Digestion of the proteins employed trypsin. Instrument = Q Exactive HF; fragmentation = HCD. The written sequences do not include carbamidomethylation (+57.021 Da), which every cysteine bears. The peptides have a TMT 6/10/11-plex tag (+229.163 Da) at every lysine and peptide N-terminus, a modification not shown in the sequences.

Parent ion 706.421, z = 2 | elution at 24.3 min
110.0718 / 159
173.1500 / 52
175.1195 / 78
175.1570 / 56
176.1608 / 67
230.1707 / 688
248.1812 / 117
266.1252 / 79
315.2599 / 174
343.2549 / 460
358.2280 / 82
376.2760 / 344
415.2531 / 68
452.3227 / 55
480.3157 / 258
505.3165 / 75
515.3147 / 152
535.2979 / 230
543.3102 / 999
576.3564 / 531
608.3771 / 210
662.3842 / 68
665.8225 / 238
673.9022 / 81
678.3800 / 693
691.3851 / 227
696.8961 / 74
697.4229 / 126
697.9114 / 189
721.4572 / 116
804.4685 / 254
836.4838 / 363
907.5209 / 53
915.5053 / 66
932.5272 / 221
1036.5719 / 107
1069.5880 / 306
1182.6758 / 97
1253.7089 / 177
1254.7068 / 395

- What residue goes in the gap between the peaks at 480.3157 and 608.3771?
  The step is 128.0614; glutamine (Q) has residue mass 128.0586 and matches it.

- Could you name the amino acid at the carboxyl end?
  That is lysine (K).

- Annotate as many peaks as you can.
  376.2760 y1 | 505.3165 y2 | 576.3564 y3 | 691.3851 y4 | 804.4685 y5 | 932.5272 y6 | 1069.5880 y7 | 535.2979 y7++ | 343.2549 b1 | 480.3157 b2 | 608.3771 b3 | 721.4572 b4 | 836.4838 b5 | 907.5209 b6 | 1036.5719 b7 | 915.5053 y6-NH3 | 315.2599 a1 | 452.3227 a2 | 697.4229 parent-H2O++ | 697.9114 parent-NH3++ | 266.1252 internal HQ | 110.0718 immonium H | 230.1707 whole tag

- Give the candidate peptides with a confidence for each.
  LHQLDAEK
Estimated probability: 0.99

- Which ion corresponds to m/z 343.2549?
  m/z 343.2549 is b1: the first residue (L), charge 1+.

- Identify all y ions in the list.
  y1, y2, y3, y4, y5, y6 and y7.